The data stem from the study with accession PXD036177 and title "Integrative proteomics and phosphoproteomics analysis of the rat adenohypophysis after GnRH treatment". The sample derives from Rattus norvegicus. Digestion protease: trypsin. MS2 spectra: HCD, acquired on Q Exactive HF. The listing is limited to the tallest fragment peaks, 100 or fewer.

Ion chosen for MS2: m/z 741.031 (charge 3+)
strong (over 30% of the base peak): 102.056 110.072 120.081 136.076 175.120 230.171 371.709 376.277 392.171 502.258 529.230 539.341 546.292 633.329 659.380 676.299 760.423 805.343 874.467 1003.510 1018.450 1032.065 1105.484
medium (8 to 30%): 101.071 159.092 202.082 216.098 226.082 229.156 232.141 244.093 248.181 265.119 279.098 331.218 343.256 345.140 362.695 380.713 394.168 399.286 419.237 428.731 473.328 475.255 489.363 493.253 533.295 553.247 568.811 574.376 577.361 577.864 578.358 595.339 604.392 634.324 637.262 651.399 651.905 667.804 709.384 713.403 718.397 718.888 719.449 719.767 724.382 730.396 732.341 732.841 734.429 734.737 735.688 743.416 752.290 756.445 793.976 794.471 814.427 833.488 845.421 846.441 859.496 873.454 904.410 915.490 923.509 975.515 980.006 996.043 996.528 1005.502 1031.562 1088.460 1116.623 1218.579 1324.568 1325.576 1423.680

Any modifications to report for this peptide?
Affirmative: a TMT 6/10/11-plex tag on the N-terminus and carbamidomethylation on C15.

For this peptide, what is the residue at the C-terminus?
It is arginine (R).

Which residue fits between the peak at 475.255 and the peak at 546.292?
A gap of 71.037 fits alanine (A), residue mass 71.037.

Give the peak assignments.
{"102.056": "Imm-E", "110.072": "Imm-H", "120.081": "Imm-F", "175.120": "y1+", "230.171": "whole tag", "232.141": "y2+", "265.119": "y4++", "345.140": "internal TNE", "392.171": "y3+", "394.168": "y6-H2O++", "475.255": "b2+", "529.230": "y4+", "546.292": "b3+", "553.247": "y9++", "659.380": "b4+", "676.299": "y5+", "760.423": "b5+", "805.343": "y6+", "874.467": "b6+", "904.410": "y7+", "975.515": "a7+", "1003.510": "b7+", "1018.450": "y8+", "1088.460": "y9-NH3+", "1105.484": "y9+", "1218.579": "y10+"}

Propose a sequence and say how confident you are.
[TMT6plex]-MNALTNELSNVEFHC[Carbamidomethyl]GR
Assignment confidence: 99%
Other candidates: -